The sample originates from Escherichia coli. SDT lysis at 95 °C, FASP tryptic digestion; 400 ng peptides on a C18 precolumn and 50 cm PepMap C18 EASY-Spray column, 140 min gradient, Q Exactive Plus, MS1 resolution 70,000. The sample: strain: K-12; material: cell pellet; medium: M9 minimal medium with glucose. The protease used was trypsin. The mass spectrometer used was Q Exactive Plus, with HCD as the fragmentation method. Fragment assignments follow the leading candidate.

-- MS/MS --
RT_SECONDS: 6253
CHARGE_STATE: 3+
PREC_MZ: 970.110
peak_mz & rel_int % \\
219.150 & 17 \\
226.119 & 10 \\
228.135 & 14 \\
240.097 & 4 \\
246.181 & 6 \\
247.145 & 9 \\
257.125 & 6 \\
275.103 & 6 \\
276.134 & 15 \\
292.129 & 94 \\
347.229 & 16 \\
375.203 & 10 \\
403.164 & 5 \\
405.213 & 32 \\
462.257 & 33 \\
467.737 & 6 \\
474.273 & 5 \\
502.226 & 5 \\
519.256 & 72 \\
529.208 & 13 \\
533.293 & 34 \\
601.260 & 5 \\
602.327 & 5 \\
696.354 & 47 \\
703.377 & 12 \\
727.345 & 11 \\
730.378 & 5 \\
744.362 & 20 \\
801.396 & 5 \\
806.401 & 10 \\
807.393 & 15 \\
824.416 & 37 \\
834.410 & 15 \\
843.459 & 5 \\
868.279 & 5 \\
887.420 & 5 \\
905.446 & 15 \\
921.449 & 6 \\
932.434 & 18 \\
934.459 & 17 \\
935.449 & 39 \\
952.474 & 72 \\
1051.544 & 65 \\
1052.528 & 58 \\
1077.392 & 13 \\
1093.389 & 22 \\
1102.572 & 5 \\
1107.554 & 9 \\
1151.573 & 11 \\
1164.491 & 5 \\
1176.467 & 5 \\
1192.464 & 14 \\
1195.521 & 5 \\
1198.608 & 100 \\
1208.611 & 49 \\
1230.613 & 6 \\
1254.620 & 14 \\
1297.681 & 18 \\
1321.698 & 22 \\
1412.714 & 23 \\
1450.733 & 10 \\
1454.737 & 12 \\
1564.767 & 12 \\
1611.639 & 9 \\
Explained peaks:
y2: 246.181
y3: 347.229
y4: 462.257
y5: 533.293
y6: 696.354
y7: 824.416
y8: 952.474
y9: 1051.544
y10: 1198.608
y11: 1297.681
y12: 1412.714
b2: 292.129
b3: 405.213
b4: 519.256
b6: 744.362
b7: 801.396
b8: 932.434
b14: 1611.639
y7-H2O: 806.401
y7-NH3: 807.393
y8-H2O: 934.459
y8-NH3: 935.449
y8-H2O++: 467.737
b2-NH3: 275.103
b4-NH3: 502.226
b6-NH3: 727.345
int(VF-CO): 219.150
int(PQ): 226.119
int(LN): 228.135
int(VF): 247.145
int(QQ): 257.125
int(FVQ): 375.203
int(VFVQ): 474.273
int(PQGMD): 529.208
Assignment: YQLNPQGMDTSNM[Oxidation]DVFVQQYADTVK 70% or YQLNPQGM[Oxidation]DTSNMDVFVQQYADTVK 30%